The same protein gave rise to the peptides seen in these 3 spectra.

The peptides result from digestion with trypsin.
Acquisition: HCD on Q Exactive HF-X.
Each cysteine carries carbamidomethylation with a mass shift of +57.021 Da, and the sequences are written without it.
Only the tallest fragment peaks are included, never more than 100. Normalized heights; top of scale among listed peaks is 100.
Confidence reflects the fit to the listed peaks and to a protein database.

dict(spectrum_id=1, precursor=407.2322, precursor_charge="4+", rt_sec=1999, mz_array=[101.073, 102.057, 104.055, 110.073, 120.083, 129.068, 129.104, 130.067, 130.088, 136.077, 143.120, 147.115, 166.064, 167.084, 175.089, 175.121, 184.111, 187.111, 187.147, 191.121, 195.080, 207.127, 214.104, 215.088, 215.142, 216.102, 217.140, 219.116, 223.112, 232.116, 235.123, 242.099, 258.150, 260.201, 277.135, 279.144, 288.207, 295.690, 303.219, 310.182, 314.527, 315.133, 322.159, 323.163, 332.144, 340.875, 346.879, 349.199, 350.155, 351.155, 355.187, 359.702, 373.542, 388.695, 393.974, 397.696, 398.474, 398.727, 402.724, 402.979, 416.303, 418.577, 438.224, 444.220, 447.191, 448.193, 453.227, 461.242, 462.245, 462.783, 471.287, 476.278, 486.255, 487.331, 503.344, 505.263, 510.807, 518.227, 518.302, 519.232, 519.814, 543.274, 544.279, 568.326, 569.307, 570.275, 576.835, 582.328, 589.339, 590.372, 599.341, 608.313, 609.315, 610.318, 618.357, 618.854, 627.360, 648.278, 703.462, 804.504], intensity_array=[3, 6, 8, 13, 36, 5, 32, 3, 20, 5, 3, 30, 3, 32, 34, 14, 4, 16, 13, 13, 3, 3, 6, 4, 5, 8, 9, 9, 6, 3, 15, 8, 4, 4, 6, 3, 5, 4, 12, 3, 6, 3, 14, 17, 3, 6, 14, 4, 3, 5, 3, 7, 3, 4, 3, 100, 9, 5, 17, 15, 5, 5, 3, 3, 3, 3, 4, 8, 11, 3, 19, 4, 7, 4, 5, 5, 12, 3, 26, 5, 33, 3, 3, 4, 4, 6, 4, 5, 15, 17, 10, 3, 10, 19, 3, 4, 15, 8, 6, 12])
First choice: QMITNPHTISSIKR [99%]
Identified fragments:
- y9++, 519.814
- y8++, 471.287
- y5+, 590.372
- prec-H2O++++, 402.724
- y11++, 627.360
- prec-NH3++++, 402.979
- y1+, 175.121
- y9+++, 346.879
- imm H, 110.073
- y7+, 804.504
- y2+, 303.219
- y9-H2O++, 510.807
- b2-H2O+, 242.099
- imm M, 104.055
- y8+++, 314.527
- b5-H2O+, 570.275
- y6+, 703.462
- y3+, 416.303
- y11+++, 418.577
- y10++, 576.835
- b8-H2O++, 453.227
- y11-NH3++, 618.854
- y10-NH3++, 568.326
- y5++, 295.690
- a1+, 101.073
- a2+, 232.116
- y11-H2O++, 618.357
- b3-H2O+, 355.187

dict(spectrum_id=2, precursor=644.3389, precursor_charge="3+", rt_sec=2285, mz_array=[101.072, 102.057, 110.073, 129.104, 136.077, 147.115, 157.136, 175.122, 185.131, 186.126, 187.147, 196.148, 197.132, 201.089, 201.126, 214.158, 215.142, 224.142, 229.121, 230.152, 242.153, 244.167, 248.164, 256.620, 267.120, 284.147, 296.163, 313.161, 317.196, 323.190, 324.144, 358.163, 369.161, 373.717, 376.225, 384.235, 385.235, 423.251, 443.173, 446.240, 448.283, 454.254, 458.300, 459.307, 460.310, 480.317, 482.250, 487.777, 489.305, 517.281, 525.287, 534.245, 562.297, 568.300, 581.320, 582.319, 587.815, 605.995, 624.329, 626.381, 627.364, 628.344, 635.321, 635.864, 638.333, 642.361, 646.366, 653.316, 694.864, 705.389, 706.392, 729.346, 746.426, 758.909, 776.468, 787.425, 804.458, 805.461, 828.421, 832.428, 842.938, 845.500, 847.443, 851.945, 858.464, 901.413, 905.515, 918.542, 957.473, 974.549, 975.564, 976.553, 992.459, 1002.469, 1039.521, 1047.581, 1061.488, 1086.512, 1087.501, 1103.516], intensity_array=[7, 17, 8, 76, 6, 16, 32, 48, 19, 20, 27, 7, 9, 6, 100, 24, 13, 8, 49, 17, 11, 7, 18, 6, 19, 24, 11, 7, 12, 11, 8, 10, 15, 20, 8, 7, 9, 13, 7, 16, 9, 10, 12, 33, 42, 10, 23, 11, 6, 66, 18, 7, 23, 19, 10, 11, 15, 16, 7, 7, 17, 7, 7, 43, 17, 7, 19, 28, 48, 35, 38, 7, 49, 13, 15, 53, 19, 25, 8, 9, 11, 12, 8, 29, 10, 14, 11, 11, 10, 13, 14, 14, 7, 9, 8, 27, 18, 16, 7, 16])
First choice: DLEGKVDAEEVTKAEAAR [99%]
Identified fragments:
- a2+, 201.126
- y5+, 517.281
- y15++, 787.425
- y7+, 746.426
- b2+, 229.121
- y1+, 175.122
- y13++, 694.864
- y16++, 851.945
- y7++, 373.717
- y16+++, 568.300
- y15+++, 525.287
- prec-H2O+++, 638.333
- imm E, 102.057
- y6-H2O+, 627.364
- y4+, 446.240
- y17+++, 605.995
- b10+, 1086.512
- y11++, 587.815
- y9+, 974.549
- y8++, 423.251
- y14++, 758.909
- y8+, 845.500
- y3+, 317.196
- y9++, 487.777
- y6++, 323.190
- y16-H2O++, 842.938
- b9+, 957.473
- b3+, 358.163
- b8+, 828.421
- b6+, 642.361
- y6-NH3+, 628.344

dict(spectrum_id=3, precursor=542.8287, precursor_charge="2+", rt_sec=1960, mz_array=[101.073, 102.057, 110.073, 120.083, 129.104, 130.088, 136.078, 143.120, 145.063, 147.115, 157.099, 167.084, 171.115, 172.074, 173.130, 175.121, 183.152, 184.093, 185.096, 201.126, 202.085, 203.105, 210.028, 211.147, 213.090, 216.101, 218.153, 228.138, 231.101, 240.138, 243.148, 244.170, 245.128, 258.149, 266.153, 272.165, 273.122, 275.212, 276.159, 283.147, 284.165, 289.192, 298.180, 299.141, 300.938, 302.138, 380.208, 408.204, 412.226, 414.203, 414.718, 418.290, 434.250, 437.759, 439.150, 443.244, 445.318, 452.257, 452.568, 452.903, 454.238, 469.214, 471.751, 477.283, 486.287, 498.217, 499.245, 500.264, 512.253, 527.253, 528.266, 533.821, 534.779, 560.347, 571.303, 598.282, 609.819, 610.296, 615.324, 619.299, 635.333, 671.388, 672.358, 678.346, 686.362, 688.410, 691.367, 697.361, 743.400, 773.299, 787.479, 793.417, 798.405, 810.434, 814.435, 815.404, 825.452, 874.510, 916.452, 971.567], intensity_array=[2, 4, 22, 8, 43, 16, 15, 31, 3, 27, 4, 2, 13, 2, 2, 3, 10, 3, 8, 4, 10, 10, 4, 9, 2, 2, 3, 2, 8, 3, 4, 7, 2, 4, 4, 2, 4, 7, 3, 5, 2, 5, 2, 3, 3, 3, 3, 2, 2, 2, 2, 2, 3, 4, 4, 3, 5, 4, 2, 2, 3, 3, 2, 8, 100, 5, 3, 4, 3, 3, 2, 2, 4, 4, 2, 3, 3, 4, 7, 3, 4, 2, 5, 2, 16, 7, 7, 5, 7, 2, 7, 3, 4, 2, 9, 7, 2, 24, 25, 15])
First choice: IPSVQDAVKK [99%]
Identified fragments:
- y9++, 486.287
- y1-H2O+, 129.104
- y1+, 147.115
- y8+, 874.510
- y1-NH3+, 130.088
- y9+, 971.567
- a2+, 183.152
- b2+, 211.147
- y9-H2O++, 477.283
- y7+, 787.479
- y2+, 275.212
- y6+, 688.410
- y4+, 445.318
- y5+, 560.347
- PSV-H2O internal, 266.153
- y8++, 437.759
- PSVQD internal, 527.253
- b8-NH3+, 793.417
- PSV internal, 284.165
- prec-H2O++, 533.821
- imm Q, 101.073
- b3+, 298.180
- PSVQ internal, 412.226
- VQDA internal, 414.203
- y5-NH3++, 272.165
- y6-NH3+, 671.388
Looks chimeric with: AVTEAYYAAK (2+), giving b2+ 171.115, y2+ 218.153, y3+ 289.192, y4+ 452.257, y5+ 615.324, y6+ 686.362, y7+ 815.404, y8+ 916.452

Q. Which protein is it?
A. Chaperone protein DnaK (dnaK, A0A1D2KP24, Brochothrix thermosphacta).

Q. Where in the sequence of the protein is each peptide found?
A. QMITNPHTISSIKR (56-69), IPSVQDAVKK (316-325), DLEGKVDAEEVTKAEAAR (522-539).

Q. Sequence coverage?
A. 42/612 residues (7%).